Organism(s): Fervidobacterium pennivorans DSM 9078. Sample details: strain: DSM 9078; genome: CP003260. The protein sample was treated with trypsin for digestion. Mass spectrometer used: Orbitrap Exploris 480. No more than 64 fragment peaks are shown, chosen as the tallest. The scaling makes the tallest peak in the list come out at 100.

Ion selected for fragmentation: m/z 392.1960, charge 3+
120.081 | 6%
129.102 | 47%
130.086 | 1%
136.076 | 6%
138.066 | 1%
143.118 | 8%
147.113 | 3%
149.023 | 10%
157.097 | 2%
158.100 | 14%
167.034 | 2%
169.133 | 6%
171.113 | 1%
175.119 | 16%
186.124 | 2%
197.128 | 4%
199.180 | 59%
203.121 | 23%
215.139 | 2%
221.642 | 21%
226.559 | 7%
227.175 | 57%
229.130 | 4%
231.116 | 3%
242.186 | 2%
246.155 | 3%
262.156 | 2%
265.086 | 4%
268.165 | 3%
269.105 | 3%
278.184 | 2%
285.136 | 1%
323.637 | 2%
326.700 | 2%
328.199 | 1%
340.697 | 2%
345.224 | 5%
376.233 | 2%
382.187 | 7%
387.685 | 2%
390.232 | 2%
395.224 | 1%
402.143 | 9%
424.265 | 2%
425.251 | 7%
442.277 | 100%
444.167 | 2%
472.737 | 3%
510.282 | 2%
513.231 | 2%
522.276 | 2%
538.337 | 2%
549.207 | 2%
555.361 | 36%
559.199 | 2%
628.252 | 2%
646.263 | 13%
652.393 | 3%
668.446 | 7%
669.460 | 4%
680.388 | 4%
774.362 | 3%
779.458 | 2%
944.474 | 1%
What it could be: {"MVGLKPFHMD": "high, 90%"}
Modifications: none
Elemental formula: C53H83N13O13S2
Theoretical neutral mass: 1173.5675 Da
Error: -1.1 ppm
Share of listed intensity explained: 13%
Backbone bonds with an ion: 7 of 9
Protein: Oligopeptide/dipeptide ABC transporter, ATP-binding protein (Ferpe_1836, H9UEE4)
Organism: Fervidobacterium pennivorans
Peptide ends: one end was not made by the enzyme
Residues the ladder does not order: G3-L4, M9-D10
Assigned peaks:
120.081 | 6% "imm(F)"
129.102 | 47% "?"
130.086 | 1% "?"
136.076 | 6% "?"
138.066 | 1% "?"
143.118 | 8% "?"
147.113 | 3% "?"
149.023 | 10% "?"
157.097 | 2% "?"
158.100 | 14% "?"
167.034 | 2% "?"
169.133 | 6% "?"
171.113 | 1% "?"
175.119 | 16% "?"
186.124 | 2% "?"
197.128 | 4% "?"
199.180 | 59% "?"
203.121 | 23% "a2"
215.139 | 2% "?"
221.642 | 21% "?"
226.559 | 7% "?"
227.175 | 57% "?"
229.130 | 4% "?"
231.116 | 3% "b2"
242.186 | 2% "?"
246.155 | 3% "?"
262.156 | 2% "?"
265.086 | 4% "y2"
268.165 | 3% "?"
269.105 | 3% "?"
278.184 | 2% "?"
285.136 | 1% "?"
323.637 | 2% "y5++"
326.700 | 2% "?"
328.199 | 1% "?"
340.697 | 2% "?"
345.224 | 5% "?"
376.233 | 2% "?"
382.187 | 7% "?"
387.685 | 2% "y6++"
390.232 | 2% "?"
395.224 | 1% "?"
402.143 | 9% "y3"
424.265 | 2% "?"
425.251 | 7% "?"
442.277 | 100% "?"
444.167 | 2% "?"
472.737 | 3% "y8++"
510.282 | 2% "?"
513.231 | 2% "?"
522.276 | 2% "y9++"
538.337 | 2% "?"
549.207 | 2% "y4"
555.361 | 36% "?"
559.199 | 2% "?"
628.252 | 2% "y5-H2O"
646.263 | 13% "y5"
652.393 | 3% "?"
668.446 | 7% "?"
669.460 | 4% "?"
680.388 | 4% "?"
774.362 | 3% "y6"
779.458 | 2% "?"
944.474 | 1% "y8"